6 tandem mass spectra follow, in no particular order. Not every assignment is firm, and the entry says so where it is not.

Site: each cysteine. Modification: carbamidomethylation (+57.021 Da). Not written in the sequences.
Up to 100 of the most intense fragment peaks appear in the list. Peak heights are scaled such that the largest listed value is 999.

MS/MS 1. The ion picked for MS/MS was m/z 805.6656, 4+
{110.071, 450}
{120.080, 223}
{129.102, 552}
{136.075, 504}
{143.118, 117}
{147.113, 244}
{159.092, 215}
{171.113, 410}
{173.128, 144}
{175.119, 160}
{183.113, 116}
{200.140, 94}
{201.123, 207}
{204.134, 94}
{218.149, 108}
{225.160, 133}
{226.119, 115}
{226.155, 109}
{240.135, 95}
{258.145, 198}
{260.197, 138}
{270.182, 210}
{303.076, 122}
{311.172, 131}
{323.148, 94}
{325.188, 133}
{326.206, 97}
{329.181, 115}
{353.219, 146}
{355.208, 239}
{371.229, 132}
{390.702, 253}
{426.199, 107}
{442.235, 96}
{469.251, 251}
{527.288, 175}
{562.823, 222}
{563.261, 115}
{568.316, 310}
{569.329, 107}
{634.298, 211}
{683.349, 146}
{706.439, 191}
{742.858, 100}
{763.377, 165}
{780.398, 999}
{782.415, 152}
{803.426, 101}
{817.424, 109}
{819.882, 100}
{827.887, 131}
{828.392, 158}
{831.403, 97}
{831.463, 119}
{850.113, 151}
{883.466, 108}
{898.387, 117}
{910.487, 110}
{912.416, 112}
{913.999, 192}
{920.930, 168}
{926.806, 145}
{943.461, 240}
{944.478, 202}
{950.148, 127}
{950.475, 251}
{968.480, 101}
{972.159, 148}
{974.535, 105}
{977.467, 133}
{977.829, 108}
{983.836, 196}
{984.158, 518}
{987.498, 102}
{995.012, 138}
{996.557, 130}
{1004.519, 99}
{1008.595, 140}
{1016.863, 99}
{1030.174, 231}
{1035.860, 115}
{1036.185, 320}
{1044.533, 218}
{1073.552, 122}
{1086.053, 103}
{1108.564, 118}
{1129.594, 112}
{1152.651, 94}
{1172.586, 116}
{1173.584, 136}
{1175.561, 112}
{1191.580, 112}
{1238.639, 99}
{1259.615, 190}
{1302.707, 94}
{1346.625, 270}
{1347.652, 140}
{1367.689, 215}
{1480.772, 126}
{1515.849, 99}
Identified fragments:
y(7)	780.398
y(1)-H2O	129.102
y(26)+++	984.158
immonium Y	136.075
immonium H	110.071
b(2)	171.113
y(28)+++	1036.185
y(5)	568.316
y(12)	1346.625
y(7)++	390.702
y(25)+++	950.475
y(4)	469.251
y(1)	147.113
y(8)	943.461
y(3)	355.208
b(25)-NH3++	1367.689
immonium W	159.092
int(PDVNHA)	634.298
b(3)	270.182
y(2)-NH3	201.123
int(GVT)	258.145
y(11)	1259.615
y(16)++	920.930
y(7)-NH3	763.377
y(15)++ M+1	828.392
b(4)-H2O	353.219
y(6)	683.349
y(24)+++	926.806
y(10) M+1	1173.584
y(17)++	977.467
b(4)	371.229
y(15)++	827.887
a(2)	143.118
y(10)	1172.586
int(GVTA)	329.181
int(PDVNH)	563.261
y(16)-NH3++	912.416
y(21)+++	817.424
y(2)	218.149
int(PDVN)	426.199
b(15)-NH3++	803.426
int(GVT-H2O)	240.135
int(NHA)	323.148
y(2)-H2O	200.140
Leading candidate: LGVTANDVK(+42.01)NVIIWGNHSSTQYPDVNHAK (0.85); alternatively another sequence or form (0.15)

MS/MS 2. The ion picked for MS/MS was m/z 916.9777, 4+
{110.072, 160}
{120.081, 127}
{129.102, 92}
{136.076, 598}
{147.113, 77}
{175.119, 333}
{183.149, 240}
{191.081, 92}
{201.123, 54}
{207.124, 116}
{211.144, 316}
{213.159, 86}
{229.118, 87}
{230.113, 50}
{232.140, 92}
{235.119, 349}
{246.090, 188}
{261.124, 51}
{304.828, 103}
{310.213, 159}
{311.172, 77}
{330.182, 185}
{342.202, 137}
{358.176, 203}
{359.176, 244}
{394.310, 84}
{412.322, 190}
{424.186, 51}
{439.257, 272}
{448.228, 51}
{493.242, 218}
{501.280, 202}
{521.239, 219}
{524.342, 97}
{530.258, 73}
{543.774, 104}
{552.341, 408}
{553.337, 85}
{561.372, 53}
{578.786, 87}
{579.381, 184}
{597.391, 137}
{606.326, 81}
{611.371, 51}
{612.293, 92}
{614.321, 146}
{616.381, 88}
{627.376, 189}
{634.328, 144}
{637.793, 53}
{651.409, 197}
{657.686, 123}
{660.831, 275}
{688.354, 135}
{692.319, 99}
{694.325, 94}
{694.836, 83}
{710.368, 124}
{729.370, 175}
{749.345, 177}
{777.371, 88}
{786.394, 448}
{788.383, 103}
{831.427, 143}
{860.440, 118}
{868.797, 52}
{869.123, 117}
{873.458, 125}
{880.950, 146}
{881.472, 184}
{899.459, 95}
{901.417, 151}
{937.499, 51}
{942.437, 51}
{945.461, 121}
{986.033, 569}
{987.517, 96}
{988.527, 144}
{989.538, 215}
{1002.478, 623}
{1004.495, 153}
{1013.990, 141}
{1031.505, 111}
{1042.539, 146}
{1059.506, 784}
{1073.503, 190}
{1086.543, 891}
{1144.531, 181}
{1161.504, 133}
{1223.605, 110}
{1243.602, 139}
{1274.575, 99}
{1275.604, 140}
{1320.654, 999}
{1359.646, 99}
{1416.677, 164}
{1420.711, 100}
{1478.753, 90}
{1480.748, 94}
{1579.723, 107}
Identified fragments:
y(12)	1320.654
y(10)	1086.543
immonium Y	136.076
y(18)++	986.033
int(PLVEL)	552.341
y(1)	175.119
y(12)++	660.831
int(PLVE)	439.257
int(PPYY)	521.239
int(PPY)	358.176
int(PLVELV)	651.409
immonium H	110.072
int(PLV)	310.213
y(16)++	880.950
int(PPYYI)	634.328
y(15)++	831.427
int(LVE)	342.202
y(6)	688.354
y(13)++	710.368
y(18)+++	657.686
y(8)	860.440
y(11)	1223.605
y(10)++	543.774
b(26)-NH3++	1480.748
y(11)++	612.293
int(PVN)	311.172
y(23)+++	868.797
int(PYY)	424.186
int(HPVN)	448.228
y(17)++	937.499
Leading candidate: (+42.01)-QCIVAHPVNPPYYIPLVELVPHPETAPTTVDR (0.90)

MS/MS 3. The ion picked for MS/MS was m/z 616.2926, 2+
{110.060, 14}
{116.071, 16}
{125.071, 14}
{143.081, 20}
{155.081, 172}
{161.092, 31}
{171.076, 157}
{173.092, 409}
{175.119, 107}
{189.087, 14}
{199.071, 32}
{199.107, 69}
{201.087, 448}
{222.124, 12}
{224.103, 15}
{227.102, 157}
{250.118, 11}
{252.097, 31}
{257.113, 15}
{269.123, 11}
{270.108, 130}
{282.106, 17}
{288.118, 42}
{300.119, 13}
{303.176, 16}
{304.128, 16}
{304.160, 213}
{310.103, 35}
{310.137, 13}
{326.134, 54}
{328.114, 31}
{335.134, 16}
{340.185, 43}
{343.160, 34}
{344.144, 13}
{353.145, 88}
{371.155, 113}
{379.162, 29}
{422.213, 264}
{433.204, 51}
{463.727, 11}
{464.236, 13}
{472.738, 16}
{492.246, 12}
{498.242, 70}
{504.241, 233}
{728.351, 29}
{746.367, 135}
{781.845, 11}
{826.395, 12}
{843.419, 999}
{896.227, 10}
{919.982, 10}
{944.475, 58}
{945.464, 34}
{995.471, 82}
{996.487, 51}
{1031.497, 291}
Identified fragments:
y(7)	843.419
b(2)	201.087
a(2)	173.092
y(9)	1031.497
y(7)++	422.213
y(4)	504.241
y(2)	304.160
int(PE)	227.102
int(ST-H2O)	171.076
y(6)	746.367
b(3)-H2O	270.108
b(4)-H2O	371.155
y(1)	175.119
int(TP)	199.107
y(8)	944.475
y(3)	433.204
int(PEI)	340.185
b(3)	288.118
int(ST-CO)	161.092
b(7)	728.351
y(8)++	472.738
int(ST)	189.087
y(7)-NH3	826.395
y(8)-H2O++	463.727
Leading candidate: AESTPEIAEQ(+0.98)R (0.99)

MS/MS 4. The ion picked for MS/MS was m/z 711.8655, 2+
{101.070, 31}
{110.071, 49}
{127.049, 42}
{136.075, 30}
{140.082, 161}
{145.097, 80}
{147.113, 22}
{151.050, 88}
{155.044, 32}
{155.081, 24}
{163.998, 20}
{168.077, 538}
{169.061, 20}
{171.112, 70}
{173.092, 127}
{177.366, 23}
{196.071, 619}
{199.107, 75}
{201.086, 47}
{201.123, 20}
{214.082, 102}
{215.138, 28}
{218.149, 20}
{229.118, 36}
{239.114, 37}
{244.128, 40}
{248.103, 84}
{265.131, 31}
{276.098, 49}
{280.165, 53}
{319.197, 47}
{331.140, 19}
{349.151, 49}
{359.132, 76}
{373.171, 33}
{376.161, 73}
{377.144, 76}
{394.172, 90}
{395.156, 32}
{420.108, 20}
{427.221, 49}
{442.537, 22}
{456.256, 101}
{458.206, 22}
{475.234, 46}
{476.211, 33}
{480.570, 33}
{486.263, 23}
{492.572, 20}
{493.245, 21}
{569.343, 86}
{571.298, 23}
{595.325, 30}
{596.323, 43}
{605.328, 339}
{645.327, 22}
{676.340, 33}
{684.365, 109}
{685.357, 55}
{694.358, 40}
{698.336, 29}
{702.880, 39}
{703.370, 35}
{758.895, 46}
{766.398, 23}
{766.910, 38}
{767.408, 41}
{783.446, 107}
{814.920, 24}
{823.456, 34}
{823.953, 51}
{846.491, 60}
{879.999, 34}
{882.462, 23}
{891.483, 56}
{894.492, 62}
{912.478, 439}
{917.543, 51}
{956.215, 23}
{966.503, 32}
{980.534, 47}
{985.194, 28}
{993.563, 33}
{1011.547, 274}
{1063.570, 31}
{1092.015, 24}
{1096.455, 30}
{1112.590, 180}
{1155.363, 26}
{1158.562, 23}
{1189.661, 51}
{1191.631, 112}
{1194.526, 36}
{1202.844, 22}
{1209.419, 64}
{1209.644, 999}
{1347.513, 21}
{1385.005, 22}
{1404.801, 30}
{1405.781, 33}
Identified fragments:
y(11)	1209.644
b(2)-H2O	196.071
y(8)	912.478
y(11)++	605.328
y(9)	1011.547
y(10)	1112.590
int(TA)	173.092
y(11)-H2O	1191.631
y(6)	684.365
y(7)	783.446
b(2)	214.082
y(4)	456.256
b(4)-H2O	394.172
y(5)	569.343
int(TA-CO)	145.097
int(PT)	199.107
int(PT-CO)	171.112
int(PTVE)	427.221
immonium H	110.071
y(3)	319.197
y(11)-H2O++	596.323
int(HT)	239.114
int(VE)	229.118
b(4)-NH3	395.156
int(TA-H2O)	155.081
y(7)-NH3	766.398
y(1)	147.113
b(5)-H2O	493.245
y(2)-NH3	201.123
y(2)	218.149
Leading candidate: (+42.01)-GNPTVEVDLHTAK (0.99)

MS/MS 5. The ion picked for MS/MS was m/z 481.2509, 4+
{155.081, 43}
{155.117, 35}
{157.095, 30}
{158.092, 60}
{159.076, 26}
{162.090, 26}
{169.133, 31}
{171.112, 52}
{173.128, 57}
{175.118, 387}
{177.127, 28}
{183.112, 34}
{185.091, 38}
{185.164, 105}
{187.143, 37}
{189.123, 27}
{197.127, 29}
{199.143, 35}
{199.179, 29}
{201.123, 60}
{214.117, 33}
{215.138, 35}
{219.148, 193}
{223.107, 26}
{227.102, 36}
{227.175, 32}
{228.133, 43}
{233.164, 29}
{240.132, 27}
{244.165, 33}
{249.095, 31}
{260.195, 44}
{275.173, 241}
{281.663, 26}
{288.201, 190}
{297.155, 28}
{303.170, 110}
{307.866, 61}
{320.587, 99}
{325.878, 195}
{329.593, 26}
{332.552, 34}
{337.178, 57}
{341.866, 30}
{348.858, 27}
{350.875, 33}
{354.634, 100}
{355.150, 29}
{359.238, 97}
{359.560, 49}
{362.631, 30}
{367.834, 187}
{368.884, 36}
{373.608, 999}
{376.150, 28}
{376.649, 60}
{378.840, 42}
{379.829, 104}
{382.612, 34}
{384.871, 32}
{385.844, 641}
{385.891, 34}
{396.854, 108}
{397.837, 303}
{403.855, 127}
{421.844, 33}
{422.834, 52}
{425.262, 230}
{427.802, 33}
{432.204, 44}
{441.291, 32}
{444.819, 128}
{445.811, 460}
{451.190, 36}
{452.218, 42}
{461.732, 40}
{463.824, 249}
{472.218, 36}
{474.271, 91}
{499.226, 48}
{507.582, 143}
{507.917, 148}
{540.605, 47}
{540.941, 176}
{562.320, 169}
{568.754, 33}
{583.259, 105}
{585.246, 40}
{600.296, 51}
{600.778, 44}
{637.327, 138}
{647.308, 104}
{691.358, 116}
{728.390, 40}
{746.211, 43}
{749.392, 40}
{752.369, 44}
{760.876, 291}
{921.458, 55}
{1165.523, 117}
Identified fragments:
y(1)	175.118
y(13)++	760.876
a(2)	275.173
y(3)	425.262
y(2)	288.201
y(4)	562.320
y(13)+++ M+1	507.917
y(13)+++	507.582
y(9)	1165.523
y(5)	691.358
b(2)	303.170
y(9)++	583.259
y(10)++	647.308
y(1)-NH3	158.092
y(5)-H2O++	337.178
y(7)	921.458
y(14)+++	540.605
y(13)-NH3++	752.369
int(GGI)	228.133
y(7)-H2O++	452.218
int(VGG)	214.117
y(4)++	281.663
Leading candidate: (+42.01)-IFVGGIKEDTEEHHLR (0.50); alternatively (+42.01)-LFVGGIKEDTEEHHLR (0.50)

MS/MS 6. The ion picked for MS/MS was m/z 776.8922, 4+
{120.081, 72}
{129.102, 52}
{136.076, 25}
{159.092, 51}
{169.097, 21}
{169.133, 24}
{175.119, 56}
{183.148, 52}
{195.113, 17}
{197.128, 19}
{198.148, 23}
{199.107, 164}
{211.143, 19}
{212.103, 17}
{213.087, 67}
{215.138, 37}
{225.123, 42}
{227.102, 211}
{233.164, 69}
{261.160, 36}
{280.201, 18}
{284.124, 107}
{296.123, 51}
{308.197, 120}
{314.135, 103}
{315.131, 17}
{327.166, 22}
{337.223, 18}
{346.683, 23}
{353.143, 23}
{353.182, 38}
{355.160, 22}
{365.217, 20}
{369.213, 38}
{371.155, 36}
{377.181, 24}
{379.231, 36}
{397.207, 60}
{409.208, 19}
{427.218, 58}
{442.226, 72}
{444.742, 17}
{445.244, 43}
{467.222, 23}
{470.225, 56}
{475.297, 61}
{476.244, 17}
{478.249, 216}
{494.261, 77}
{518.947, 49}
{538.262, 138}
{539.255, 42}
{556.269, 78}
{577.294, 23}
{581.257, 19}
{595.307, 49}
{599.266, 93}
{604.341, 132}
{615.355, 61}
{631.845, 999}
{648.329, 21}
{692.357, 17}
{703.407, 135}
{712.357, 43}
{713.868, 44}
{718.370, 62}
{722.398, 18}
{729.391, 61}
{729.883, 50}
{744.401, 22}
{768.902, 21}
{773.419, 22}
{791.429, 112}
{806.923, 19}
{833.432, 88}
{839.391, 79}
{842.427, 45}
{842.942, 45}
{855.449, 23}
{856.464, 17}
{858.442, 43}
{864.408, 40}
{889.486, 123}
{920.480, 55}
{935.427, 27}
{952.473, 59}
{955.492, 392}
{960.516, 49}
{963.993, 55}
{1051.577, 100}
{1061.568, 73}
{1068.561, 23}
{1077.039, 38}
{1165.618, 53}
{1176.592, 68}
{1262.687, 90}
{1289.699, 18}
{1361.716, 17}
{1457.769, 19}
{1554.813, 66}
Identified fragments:
y(18)-NH3++	955.492
b(5)-H2O	538.262
y(6)	703.407
y(5)	604.341
y(7)	889.486
int(APD)	284.124
int(PES)	314.135
int(PESGVE)	599.266
y(15)-H2O++	833.432
b(8)	839.391
b(5)	556.269
int(PDAIP)	494.261
y(9)	1061.568
y(10)	1176.592
y(14)	1554.813
y(20)+++	718.370
y(13)++	729.391
y(4)	475.297
int(PDAI)	397.207
b(9)	952.473
int(IPES)	427.218
int(PESGV)	470.225
y(17)++	920.480
y(18)++	963.993
y(1)-H2O	129.102
immonium W	159.092
int(PES-H2O)	296.123
int(PPALDT)	595.307
y(14)+++	518.947
y(8)	960.516
y(15)++	842.427
y(7)++	445.244
b(2)-H2O	225.123
b(5)-NH3	539.255
b(3)-H2O	353.182
y(20)++	1077.039
a(2)	215.138
int(PPAL)	379.231
int(PESG)	371.155
b(4)-H2O	467.222
int(APDA)	355.160
y(14)-H2O++	768.902
y(13)	1457.769
y(11)	1289.699
Leading candidate: ELQNAPDAIPESGVEPPALDTAWVEATRK (0.99)

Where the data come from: The sample material stems from Homo sapiens. Digest: trypsin. The data were collected using HCD fragmentation.